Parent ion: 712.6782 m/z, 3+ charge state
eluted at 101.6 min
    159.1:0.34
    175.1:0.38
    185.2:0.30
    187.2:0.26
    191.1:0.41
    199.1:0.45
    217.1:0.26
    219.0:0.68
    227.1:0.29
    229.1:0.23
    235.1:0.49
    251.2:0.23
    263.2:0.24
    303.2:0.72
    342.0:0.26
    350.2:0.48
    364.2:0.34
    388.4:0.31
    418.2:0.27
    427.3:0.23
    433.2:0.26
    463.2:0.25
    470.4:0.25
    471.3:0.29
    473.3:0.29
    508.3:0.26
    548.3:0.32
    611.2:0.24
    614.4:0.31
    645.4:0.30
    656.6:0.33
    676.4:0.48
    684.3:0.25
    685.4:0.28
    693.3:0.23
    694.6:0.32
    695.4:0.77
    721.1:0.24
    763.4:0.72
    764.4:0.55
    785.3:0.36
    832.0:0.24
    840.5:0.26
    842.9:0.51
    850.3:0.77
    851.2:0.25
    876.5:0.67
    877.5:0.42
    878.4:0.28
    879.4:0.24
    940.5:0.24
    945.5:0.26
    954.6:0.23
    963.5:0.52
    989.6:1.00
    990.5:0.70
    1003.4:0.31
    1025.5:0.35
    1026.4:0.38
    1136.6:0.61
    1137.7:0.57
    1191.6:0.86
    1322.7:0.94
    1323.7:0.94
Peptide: MSYADFVWFLISEEDKR, 0.99
Mods: none
Calculated mass: 2135.0034 Da
Matched intensity: 43%
Protein: Serine/threonine-protein phosphatase 2A regulatory subunit B'' subunit alpha (PPP2R3A, Q06190)
Protein's organism: Homo sapiens
Neutral mass: 2135.013 Da
What each peak is: 159.1 W immonium, 175.1 y1, 191.1 a2, 219.0 b2, 227.1 b4^2, 303.2 y2, 364.2 b3-H2O, 418.2 y3, 676.4 y5, 763.4 y6, 785.3 y12^2, 842.9 y13^2, 876.5 y7, 877.5 y7 iso1, 989.6 y8, 990.5 y8 iso1, 1003.4 y16^2, 1136.6 y9, 1322.7 y10, 1323.7 y10 iso1

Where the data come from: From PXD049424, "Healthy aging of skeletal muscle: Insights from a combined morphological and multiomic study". The sample was obtained from Homo sapiens. enzyme=trypsin. Instrument used: Orbitrap Fusion Lumos. Fragmentation used: HCD. Fragment tolerance: 0.5 m/z.